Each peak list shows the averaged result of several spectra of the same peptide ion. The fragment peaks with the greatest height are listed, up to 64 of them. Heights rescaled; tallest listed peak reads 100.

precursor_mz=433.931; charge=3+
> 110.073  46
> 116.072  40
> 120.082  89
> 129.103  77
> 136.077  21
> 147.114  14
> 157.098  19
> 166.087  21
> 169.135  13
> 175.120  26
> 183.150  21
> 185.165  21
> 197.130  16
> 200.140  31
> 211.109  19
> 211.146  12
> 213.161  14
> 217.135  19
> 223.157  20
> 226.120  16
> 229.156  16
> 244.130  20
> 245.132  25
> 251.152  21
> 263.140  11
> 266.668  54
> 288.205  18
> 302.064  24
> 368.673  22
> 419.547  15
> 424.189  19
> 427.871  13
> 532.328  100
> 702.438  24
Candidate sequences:
1) GVNITLGLPFIR, 0.90
Mods: none
Molecular formula: C61H102N16O15
Monoisotopic mass: 1298.7711 Da
Explained intensity: 52%
Annotated peaks:
m/z 532.328: y4
m/z 120.082: imm F
m/z 129.103: a2
m/z 266.668: y4++
m/z 175.120: y1
m/z 245.132: internal-PF
m/z 702.438: y6
m/z 183.150: internal-LP-CO
m/z 217.135: internal-PF-CO
m/z 157.098: b2
m/z 288.205: y2
m/z 211.146: internal-LP

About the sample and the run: The sample derives from Escherichia coli. Fragmentation type: HCD.